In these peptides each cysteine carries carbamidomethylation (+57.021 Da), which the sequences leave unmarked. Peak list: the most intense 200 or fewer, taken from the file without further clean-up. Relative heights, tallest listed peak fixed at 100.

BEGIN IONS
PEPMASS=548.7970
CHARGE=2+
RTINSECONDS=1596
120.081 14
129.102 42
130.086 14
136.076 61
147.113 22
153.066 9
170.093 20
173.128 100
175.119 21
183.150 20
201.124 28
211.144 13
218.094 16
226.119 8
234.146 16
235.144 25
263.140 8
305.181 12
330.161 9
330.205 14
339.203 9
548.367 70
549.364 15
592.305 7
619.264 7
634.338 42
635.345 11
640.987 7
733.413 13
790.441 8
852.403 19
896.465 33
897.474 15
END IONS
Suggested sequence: SIYVSEIASK (99%)
Modified residues: none; Elemental formula: C49H81N11O17; Matched intensity: 61%; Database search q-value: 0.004; Precursor neutral mass: 1095.579 Da; Peptide ends: one end was not made by the enzyme
Ions assigned: 129.102 is y1-H2O | 130.086 is y1-NH3 | 136.076 is immonium Y | 147.113 is y1 | 173.128 is a2 | 201.124 is b2 | 234.146 is y2 | 235.144 is int. YV-CO | 263.140 is int. YV | 305.181 is y3 | 634.338 is y6 | 635.345 is y6 iso1 | 733.413 is y7 | 896.465 is y8 | 897.474 is y8 iso1

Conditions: Conditions of this sample: organism: Plasmodium falciparum. Proteolytic enzyme: trypsin. Peptides were fragmented with HCD.